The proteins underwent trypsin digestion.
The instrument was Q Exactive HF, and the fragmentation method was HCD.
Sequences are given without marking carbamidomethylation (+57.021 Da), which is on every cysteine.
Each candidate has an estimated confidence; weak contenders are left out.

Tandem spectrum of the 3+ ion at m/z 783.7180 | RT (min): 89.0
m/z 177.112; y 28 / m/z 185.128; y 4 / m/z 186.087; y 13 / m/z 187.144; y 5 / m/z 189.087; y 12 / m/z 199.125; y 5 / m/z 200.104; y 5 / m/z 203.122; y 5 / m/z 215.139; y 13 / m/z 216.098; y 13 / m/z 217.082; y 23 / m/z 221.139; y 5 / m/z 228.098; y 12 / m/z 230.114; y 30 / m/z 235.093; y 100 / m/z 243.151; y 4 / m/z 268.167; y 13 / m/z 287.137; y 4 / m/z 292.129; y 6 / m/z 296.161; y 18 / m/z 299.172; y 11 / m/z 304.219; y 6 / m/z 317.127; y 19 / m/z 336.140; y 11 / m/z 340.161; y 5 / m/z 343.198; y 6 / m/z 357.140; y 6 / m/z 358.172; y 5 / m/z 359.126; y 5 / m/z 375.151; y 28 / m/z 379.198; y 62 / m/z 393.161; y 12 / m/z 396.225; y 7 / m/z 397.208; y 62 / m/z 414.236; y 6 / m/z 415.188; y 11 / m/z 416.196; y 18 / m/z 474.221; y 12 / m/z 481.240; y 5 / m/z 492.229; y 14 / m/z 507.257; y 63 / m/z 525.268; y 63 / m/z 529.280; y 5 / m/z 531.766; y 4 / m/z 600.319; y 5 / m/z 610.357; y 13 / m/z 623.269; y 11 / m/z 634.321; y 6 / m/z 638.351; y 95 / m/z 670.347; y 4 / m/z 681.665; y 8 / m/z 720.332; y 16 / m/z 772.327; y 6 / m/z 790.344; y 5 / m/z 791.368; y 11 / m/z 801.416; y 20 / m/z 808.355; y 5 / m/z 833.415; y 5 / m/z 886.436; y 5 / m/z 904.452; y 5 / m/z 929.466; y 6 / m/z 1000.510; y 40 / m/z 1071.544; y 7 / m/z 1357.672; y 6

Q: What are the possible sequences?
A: [Gln->pyro-Glu]-QALTQIYQAASQAALGQMVGTSE (confident, 99%)

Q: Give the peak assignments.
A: 185.128 int. AL; 186.087 int. GQ; 187.144 int. LT-28; 189.087 int. TS; 200.104 int. QA; 215.139 int. LT; 216.098 int. SQ; 217.082 y2-18; 230.114 int. TQ; 235.093 y2; 268.167 a3; 287.137 int. ASQ; 292.129 int. YQ; 296.161 b3; 299.172 int. LGQ; 317.127 int. GQM; 336.140 y3; 343.198 int. LTQ; 358.172 int. QAAS; 375.151 y4-18; 379.198 b4-18; 393.161 y4; 397.208 b4; 414.236 int. ALTQ; 416.196 int. GQMV; 474.221 y5-18; 492.229 y5; 507.257 b5-18; 525.268 b5; 610.357 a6; 623.269 y6; 638.351 b6; 790.344 y8-18; 801.416 b7; 808.355 y8; 929.466 b8; 1000.510 b9; 1071.544 b10; 1357.672 b13